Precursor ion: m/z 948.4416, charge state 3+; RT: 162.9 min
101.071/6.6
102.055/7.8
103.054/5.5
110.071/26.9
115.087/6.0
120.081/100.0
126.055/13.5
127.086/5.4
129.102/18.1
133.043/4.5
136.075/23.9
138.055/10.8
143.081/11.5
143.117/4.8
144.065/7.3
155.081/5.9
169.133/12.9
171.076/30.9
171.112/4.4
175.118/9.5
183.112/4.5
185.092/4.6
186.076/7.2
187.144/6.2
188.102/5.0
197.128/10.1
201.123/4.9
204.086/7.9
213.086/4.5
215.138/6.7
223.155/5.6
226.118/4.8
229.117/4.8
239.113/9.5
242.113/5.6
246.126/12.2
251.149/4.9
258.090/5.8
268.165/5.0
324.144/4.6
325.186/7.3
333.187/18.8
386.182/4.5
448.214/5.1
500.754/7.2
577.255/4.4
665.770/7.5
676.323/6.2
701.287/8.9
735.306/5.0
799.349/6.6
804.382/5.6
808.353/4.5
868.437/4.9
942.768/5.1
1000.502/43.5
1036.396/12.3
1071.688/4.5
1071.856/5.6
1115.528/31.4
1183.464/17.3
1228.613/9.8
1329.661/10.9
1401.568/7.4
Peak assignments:
imm Q	101.071
imm E	102.055
imm H	110.071
imm F	120.081
imm Y	136.075
internal PV-CO	169.133
y1+	175.118
internal DP-CO	185.092
internal LT-CO	187.144
internal PV	197.128
internal ID-CO	201.123
internal DP	213.086
internal LT	215.138
internal ID	229.117
b2+	239.113
internal PVQ	325.186
y3+	333.187
b3+	386.182
y4+	448.214
y9++	500.754
y5+	577.255
b11++	665.770
y6+	676.323
b12++	701.287
b6+	735.306
b14-H2O++	799.349
y7+	804.382
b14++	808.353
precursor-NH3+++	942.768
y9+	1000.502
b9+	1036.396
y10+	1115.528
b10+	1183.464
y11+	1228.613
y12+	1329.661
b12+	1401.568
Peptide call: HTFYADEDGFFALTIDPVQVEDTGR [firm, 99%]
Modifications: none; Molecular formula: C128H183N31O43; Error: -2.0 ppm; Matched intensity: 68%; Bonds covered: 17 of 24; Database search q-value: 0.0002; Measured neutral mass: 2842.303 Da

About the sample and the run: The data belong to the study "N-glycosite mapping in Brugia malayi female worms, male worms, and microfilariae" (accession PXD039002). Sampled organism(s): Brugia malayi. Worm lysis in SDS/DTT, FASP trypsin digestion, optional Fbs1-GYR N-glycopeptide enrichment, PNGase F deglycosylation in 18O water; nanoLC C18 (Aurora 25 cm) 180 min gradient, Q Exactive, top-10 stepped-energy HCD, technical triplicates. Conditions of this sample: material: whole worms; time: adult male; treatment: PNGase F deglycosylation in 18O water; extract: total tryptic peptides (no enrichment). Peptides were generated by digestion with trypsin. The experiment used Q Exactive as its mass spectrometer.